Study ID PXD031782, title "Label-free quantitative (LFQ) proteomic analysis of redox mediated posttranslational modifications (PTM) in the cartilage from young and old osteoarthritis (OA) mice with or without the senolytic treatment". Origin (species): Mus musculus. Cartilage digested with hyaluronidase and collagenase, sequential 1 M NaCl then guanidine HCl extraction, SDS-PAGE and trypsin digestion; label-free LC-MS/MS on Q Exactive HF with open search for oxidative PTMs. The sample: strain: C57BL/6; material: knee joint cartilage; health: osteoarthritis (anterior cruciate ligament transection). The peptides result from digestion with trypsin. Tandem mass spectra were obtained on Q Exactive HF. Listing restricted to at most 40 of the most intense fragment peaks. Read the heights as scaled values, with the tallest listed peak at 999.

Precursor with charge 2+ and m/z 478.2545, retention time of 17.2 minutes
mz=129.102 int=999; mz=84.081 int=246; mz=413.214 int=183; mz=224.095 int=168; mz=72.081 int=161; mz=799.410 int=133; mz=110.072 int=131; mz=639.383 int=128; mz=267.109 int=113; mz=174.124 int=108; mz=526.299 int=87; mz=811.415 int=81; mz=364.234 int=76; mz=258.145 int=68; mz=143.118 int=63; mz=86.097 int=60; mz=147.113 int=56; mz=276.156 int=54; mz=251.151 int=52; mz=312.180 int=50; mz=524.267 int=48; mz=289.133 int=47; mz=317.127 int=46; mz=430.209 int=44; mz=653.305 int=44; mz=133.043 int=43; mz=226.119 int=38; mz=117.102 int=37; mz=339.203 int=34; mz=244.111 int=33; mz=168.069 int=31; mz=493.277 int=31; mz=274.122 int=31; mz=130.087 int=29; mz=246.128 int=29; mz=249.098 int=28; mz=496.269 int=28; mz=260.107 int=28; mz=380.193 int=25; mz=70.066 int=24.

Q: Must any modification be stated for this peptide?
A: Yes. To be listed: carbamidomethylation on the N-terminus and carbamidomethylation on C2.

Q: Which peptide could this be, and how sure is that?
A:
1) (cam)-VC(cam)LLHEK (confidence 90%)

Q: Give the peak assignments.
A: {"y(1)+": 147.113, "y(2)+": 276.156, "y(3)+": 413.214, "y(4)+": 526.299, "y(5)+": 639.383, "y(6)+": 799.410, "b(2)+": 317.127, "b(3)+": 430.209, "y(1)-NH3+": 130.087, "y(2)-H2O+": 258.145, "a(1)+": 129.102, "a(2)+": 289.133, "int(C(cam)L-CO)": 246.128, "int(HE-H2O)": 249.098, "int(LH)": 251.151, "int(HE)": 267.109, "int(C(cam)L)": 274.122, "int(LLH)": 364.234, "int(LHE)": 380.193, "int(LLHE)": 493.277, "int(C(cam)LLH)": 524.267, "Imm-V": 72.081, "Imm-K-NH3": 84.081, "Imm-L/I": 86.097, "Imm-H": 110.072, "Imm-C(cam)": 133.043}

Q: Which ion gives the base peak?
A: m/z 129.102, ion a(1)+, the first residue (V), charge 1+, minus CO.

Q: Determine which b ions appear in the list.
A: b2 and b3.

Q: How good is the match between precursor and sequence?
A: That is an error of -1.3 ppm, since the calculated m/z is 478.2551.

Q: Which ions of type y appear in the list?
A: y1, y2, y3, y4, y5 and y6.